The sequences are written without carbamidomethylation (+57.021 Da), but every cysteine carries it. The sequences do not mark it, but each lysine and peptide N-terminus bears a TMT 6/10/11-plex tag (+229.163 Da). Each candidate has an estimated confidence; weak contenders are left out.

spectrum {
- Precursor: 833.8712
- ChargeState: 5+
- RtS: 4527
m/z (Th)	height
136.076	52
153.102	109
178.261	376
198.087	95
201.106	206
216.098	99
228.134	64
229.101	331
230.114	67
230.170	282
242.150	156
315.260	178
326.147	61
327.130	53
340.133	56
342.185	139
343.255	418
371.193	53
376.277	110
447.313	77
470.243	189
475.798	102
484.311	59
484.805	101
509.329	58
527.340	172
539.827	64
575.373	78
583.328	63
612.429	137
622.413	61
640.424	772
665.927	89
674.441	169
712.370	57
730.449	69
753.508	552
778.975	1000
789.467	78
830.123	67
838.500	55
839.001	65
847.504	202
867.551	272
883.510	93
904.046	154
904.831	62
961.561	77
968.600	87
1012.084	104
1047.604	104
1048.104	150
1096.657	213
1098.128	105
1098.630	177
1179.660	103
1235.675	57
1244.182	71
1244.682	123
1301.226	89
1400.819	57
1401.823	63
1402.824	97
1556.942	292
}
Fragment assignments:
* 778.975 = y10++
* 640.424 = b4
* 753.508 = b5
* 343.255 = b1
* 229.101 = int. PM
* 1556.942 = y10
* 230.170 = intact tag
* 867.551 = b6
* 1096.657 = b8
* 201.106 = int. PM-CO
* 847.504 = y11++
* 470.243 = int. QPML
* 315.260 = a1
* 1098.630 = y16++ M+1
* 527.340 = b3
* 674.441 = y4
* 242.150 = int. LQ
* 904.046 = y12++
* 1048.104 = y15++ M+1
* 342.185 = int. PML
* 612.429 = a4
* 1244.682 = y18++ M+1
* 376.277 = y1
* 1098.128 = y16++
* 1047.604 = y15++
* 1012.084 = y14++
* 1179.660 = y17++
* 216.098 = int. NT
* 198.087 = int. NT-H2O
* 883.510 = int. PEALKD
* 665.927 = y8++
* 968.600 = b7
* 789.467 = y5
* 575.373 = y3
* 447.313 = y2
* 961.561 = y13++
* 1244.182 = y18++
* 730.449 = y9++
* 230.114 = int. TQ
* 839.001 = y11-H2O++ M+1
* 228.134 = int. LN
* 583.328 = int. PMLQL
* 622.413 = b4-H2O
* 509.329 = b3-H2O
* 1235.675 = y18-NH3++
* 712.370 = int. PMLQLE
* 838.500 = y11-H2O++
* 371.193 = int. QLE
* 136.076 = imm Y
Possible sequences:
1. IPSLLNTQPMLQLEYTATDLHPEALKDVQAK	confident
Molecular formula: C179[13C]12H313N42[15N]3O55S
Matched intensity: 86%
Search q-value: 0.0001
Measured neutral mass: 4164.320 Da

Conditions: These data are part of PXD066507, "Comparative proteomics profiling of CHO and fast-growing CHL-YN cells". The origin of the sample is Cricetulus griseus. Sample details: tmt channels: CHO-K1-IgG cells, CHL-YN-IgG cells, lung tissue (triplicates); fraction: 24. Protease: trypsin. The instrument in this experiment was Orbitrap Fusion Lumos; ions were fragmented by HCD.